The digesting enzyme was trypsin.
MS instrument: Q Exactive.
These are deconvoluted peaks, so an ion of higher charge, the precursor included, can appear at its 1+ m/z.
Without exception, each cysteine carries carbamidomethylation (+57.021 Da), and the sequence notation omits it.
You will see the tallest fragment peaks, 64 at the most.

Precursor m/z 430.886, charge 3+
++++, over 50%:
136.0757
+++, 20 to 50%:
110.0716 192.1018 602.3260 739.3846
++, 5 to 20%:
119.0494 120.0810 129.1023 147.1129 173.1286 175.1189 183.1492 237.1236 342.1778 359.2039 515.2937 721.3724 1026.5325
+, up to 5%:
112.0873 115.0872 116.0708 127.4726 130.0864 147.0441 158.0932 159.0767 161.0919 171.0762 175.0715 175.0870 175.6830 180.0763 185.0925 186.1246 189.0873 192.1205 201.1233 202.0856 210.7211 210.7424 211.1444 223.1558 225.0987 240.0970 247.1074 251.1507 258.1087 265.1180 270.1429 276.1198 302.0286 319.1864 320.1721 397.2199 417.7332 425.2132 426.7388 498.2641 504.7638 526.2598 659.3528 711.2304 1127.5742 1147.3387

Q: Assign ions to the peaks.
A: imm H 110.07, imm R-NH3 112.09, imm Y 136.08, y1-NH3 158.09, TS-CO internal 161.09, TS-H2O internal 171.08, SL-CO internal 173.13, SS internal 175.07, y1 175.12, PS internal 185.09, TS internal 189.09, SL internal 201.12, LH-CO internal 223.16, HS internal 225.10, a2 237.12, b2-H2O 247.11, LH internal 251.15, TSS-H2O internal 258.11, b2 265.12, TSS internal 276.12, y3-NH3 342.18, y3 359.20, y8-H2O²⁺ 417.73, p-NH3³⁺ 425.21, y8²⁺ 426.74, y5-NH3 498.26, y10-H2O²⁺ 504.76, y5 515.29, y6 602.33, y7-H2O 721.37, y7 739.38, y10 1026.53, y11 1127.57

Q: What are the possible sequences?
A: YTSSLHSGVPSR
Est. probability: 99%
Next best: none close

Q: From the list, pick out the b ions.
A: b2.

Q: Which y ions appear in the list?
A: y1, y3, y5, y6, y7, y8, y10 and y11.

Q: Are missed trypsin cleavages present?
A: Count: 0.